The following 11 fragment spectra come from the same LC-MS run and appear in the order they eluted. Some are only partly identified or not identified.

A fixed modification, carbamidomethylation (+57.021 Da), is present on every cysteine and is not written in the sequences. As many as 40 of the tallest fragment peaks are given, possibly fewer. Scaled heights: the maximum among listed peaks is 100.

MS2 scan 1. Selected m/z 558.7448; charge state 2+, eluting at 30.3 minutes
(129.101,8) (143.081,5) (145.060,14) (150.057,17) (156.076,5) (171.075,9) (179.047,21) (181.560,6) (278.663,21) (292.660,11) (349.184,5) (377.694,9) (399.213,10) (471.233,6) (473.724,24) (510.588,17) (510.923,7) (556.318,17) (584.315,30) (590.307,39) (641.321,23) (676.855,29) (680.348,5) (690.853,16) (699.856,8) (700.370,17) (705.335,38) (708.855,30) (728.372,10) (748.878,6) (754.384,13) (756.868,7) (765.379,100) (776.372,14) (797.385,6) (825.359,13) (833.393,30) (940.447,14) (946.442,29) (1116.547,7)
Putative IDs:
1. LHGEVCEIC, very low
Assigned peaks:
ion	m/z
y1	179.047
b7	825.359

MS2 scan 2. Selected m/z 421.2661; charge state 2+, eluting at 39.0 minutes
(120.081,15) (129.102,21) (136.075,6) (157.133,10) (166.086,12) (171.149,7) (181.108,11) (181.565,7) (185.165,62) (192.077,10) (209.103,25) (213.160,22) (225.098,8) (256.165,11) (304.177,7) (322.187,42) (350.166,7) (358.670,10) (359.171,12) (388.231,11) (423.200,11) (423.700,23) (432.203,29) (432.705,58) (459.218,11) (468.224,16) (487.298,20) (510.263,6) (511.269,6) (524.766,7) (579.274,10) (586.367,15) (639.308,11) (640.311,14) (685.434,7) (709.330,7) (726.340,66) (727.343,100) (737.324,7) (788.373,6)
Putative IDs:
1. GVVVVGVGR, fairly high
Formula: C37H68N12O10; Monoisotopic mass: 840.5181 Da; Cleavages seen: 4 of 8; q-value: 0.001; Species: Homo sapiens
Assigned peaks:
ion	m/z
y4	388.231
y5	487.298
y6	586.367
y7	685.434
b3	256.165
a2	129.102

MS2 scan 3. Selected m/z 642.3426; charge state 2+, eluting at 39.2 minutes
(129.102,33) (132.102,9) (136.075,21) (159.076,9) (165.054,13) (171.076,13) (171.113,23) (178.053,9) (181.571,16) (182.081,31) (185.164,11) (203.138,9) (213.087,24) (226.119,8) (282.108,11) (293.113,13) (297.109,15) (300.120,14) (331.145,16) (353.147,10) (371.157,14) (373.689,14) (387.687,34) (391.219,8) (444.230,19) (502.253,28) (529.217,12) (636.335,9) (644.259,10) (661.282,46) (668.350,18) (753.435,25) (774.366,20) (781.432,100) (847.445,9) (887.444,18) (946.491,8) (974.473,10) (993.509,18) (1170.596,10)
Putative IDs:
1. LGAGRTPQPDSAL via the M+1 peak, fairly high
Formula: C54H91N17O19; Monoisotopic mass: 1281.6677 Da; Cleavages seen: 5 of 12; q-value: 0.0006; Species: Homo sapiens
Assigned peaks:
ion	m/z
y1	132.102
y2	203.138
y5	502.253
b2	171.113
b8	781.432
b8++	391.219
b10	993.509
a8	753.435
int(PDS-H2O)	282.108
int(PDS)	300.120
int(PDSA)	371.157

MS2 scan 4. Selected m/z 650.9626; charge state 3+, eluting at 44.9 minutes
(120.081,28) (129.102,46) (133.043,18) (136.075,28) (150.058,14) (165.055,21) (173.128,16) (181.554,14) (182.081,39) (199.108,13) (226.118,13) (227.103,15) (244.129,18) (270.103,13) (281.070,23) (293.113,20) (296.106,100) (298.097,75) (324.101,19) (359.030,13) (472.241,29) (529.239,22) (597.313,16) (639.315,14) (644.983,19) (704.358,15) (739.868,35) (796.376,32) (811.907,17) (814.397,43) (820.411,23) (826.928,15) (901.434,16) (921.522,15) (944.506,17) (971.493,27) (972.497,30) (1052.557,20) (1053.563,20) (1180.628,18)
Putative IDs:
1. CYFEDKAIQKDKSGMM, low
Assigned peaks:
ion	m/z
y1	150.058
y7	796.376
y14++	814.397
b2	324.101
b15++	901.434
a1	133.043
a2	296.106
imm. F	120.081
imm. Y	136.075

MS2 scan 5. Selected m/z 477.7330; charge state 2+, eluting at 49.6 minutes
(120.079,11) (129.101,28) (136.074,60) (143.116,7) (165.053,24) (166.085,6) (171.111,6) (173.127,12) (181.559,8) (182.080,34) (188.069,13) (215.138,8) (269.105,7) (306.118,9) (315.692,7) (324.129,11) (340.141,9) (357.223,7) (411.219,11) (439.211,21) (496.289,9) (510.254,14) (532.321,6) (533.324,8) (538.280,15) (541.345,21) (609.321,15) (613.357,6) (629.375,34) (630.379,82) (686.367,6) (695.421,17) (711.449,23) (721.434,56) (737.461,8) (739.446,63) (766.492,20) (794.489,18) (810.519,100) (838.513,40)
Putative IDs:
1. VAMHVAYY via the M+1 peak, fairly high
Formula: C45H64N10O11S; Monoisotopic mass: 952.4477 Da; Cleavages seen: 5 of 7; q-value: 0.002; Species: Homo sapiens
Assigned peaks:
ion	m/z
y1	182.080
b2	171.111
b4	439.211
b5	538.280
b6	609.321
a2	143.116
a4	411.219
imm. Y	136.074

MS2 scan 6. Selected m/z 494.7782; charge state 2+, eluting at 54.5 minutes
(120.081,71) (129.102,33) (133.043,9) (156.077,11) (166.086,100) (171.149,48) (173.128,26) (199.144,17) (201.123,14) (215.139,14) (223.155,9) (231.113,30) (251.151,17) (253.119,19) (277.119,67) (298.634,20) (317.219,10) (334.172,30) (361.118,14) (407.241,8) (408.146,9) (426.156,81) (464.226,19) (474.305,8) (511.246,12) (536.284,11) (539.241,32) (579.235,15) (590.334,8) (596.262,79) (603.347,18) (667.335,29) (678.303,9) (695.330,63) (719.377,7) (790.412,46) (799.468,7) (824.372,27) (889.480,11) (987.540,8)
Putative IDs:
1. VVAECLGKL, fairly high
Formula: C43H77N11O13S; Monoisotopic mass: 987.5423 Da; Cleavages seen: 5 of 8
Assigned peaks:
ion	m/z
y3	317.219
y5	590.334
y6	719.377
y7	790.412
y8	889.480
b2	199.144
a2	171.149
imm. C(cam)	133.043

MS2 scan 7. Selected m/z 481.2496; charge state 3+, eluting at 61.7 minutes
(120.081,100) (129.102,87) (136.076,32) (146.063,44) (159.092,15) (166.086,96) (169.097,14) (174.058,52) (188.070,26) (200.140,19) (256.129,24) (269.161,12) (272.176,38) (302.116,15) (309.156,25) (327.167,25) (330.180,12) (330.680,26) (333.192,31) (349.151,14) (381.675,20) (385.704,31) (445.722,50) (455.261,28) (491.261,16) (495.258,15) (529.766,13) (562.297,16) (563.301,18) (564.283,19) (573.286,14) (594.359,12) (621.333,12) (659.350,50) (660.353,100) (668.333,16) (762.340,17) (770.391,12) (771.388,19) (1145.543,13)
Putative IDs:
1. KPPISHDDVSSIF, fairly high
Formula: C65H100N16O21; Monoisotopic mass: 1440.7249 Da; Cleavages seen: 3 of 12; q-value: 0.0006; Species: Homo sapiens
Assigned peaks:
ion	m/z
y1	166.086
b8++	445.722
b9++	495.258
b10-H2O++	529.766
b11-H2O	1145.543
b11-H2O++	573.286
imm. F	120.081

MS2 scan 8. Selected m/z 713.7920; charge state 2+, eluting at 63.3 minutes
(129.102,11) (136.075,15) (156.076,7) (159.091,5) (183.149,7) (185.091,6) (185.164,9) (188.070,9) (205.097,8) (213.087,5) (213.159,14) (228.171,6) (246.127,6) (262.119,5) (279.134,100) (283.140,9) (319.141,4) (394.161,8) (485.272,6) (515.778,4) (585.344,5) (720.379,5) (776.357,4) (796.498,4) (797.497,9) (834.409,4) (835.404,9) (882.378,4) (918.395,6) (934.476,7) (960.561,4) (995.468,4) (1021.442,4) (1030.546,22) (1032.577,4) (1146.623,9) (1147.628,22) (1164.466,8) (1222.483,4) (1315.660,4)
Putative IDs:
1. CIDRCVNMDGW via the M+1 peak, medium
Assigned peaks:
ion	m/z
y1	205.097
y2	262.119
b7	918.395
b9	1164.466
b6-NH3++	394.161
a2	246.127
imm. W	159.091

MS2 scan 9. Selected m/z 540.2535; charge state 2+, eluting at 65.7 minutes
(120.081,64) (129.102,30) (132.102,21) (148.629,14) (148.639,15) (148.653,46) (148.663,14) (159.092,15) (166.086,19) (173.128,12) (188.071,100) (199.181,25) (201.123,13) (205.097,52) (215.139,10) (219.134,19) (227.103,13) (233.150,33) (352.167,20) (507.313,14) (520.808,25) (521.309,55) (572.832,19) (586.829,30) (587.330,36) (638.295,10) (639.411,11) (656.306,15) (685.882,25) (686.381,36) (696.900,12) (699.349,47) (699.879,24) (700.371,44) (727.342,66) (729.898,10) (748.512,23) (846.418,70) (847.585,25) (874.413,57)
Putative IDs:
1. REEGPSAFW via the M+1 peak, fairly high
Formula: C49H67N13O15; Monoisotopic mass: 1077.4880 Da; Cleavages seen: 3 of 8; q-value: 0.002; Species: Homo sapiens
Assigned peaks:
ion	m/z
y1	205.097
y2	352.167
b6	656.306
b7	727.342
b8	874.413
b6-H2O	638.295
a7	699.349
a8	846.418
imm. F	120.081
imm. W	159.092

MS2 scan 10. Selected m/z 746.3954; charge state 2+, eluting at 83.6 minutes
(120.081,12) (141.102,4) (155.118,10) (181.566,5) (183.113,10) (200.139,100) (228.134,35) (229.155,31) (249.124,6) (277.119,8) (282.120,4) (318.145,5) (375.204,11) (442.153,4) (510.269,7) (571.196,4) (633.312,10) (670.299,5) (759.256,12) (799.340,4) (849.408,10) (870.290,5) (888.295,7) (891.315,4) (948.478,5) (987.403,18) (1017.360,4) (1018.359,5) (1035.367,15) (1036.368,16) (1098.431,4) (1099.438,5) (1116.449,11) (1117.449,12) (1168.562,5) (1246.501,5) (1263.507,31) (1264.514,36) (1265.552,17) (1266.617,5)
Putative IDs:
1. ILPGYVQACRALM, medium
Assigned peaks:
ion	m/z
y7	849.408
y8	948.478
y10	1168.562
y11++	633.312

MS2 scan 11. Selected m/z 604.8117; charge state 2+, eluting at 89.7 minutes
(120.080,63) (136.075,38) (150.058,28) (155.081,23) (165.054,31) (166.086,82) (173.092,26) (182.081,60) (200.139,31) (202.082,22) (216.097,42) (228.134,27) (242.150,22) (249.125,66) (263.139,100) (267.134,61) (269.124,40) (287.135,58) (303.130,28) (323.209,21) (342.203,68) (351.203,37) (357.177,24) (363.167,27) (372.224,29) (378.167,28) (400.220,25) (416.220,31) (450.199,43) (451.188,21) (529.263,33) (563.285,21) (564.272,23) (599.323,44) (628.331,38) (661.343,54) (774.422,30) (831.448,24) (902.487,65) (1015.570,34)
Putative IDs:
1. ATNIEVLSNTF, high
Formula: C53H85N13O19; Monoisotopic mass: 1207.6085 Da; Cleavages seen: 7 of 10; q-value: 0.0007; Species: Homo sapiens
Assigned peaks:
ion	m/z
y1	166.086
y2	267.134
b2	173.092
b3	287.135
b4	400.220
b5	529.263
b6	628.331
y2-H2O	249.125
y3-H2O	363.167
y4-H2O	450.199
y4-NH3	451.188
y5-H2O	563.285
y5-NH3	564.272
b2-H2O	155.081
b3-H2O	269.124
a4	372.224
int(NI-CO)	200.139
int(SN)	202.082
int(TN)	216.097
int(NI)	228.134
int(SNT)	303.130
int(IEV)	342.203
int(NIE)	357.177
imm. F	120.080

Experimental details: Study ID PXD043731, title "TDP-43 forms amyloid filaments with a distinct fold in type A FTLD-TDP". Sample organism: Homo sapiens. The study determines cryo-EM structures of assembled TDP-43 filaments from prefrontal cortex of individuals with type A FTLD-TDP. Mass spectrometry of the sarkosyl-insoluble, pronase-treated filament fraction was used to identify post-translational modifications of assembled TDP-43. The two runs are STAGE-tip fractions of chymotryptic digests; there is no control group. enzyme=chymotrypsin. Recorded with HCD fragmentation (instrument: Orbitrap Eclipse).